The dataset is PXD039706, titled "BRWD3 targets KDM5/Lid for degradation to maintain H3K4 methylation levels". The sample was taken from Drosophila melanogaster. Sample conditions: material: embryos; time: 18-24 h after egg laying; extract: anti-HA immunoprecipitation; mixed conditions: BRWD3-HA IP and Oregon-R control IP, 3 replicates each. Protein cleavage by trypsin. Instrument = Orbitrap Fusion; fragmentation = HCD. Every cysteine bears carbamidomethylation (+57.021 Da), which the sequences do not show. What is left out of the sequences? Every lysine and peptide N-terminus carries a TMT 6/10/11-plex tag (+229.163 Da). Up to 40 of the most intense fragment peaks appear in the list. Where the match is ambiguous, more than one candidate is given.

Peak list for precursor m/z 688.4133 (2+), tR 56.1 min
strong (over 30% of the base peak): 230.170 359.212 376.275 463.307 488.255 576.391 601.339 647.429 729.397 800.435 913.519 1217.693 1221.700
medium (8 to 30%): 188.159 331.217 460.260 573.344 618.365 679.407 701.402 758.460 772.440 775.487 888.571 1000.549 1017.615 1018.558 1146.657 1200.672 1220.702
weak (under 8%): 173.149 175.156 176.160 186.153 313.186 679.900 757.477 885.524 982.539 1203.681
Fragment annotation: 376.275 (y1 +K), 463.307 (y2 +S), 576.391 (y3 +L), 647.429 (y4 +A), 775.487 (y5 +Q), 888.571 (y6 +L), 1017.615 (y7 +E), 359.212 (b1 +E), 488.255 (b2 +E), 601.339 (b3 +L), 729.397 (b4 +Q), 800.435 (b5 +A), 913.519 (b6 +L), 1000.549 (b7 +S), 757.477 (y5-H2O), 758.460 (y5-NH3), 982.539 (b7-H2O), 331.217 (a1), 460.260 (a2), 573.344 (a3), 701.402 (a4), 772.440 (a5), 885.524 (a6), 679.407 (precursor-H2O++), 679.900 (precursor-NH3++), 313.186 (LQA internal), 230.170 (intact tag)
Best candidate: EELQALSK [99%]
PTMs: only the fixed ones; Molecular formula: C55[13C]8H108N12[15N]2O19; Calculated monoisotopic mass: 1374.8124 Da; Mass error: -0.3 ppm; Explained intensity: 81%; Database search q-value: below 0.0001; Measured neutral mass: 1374.812 Da; Order not fixed by the main ion series: none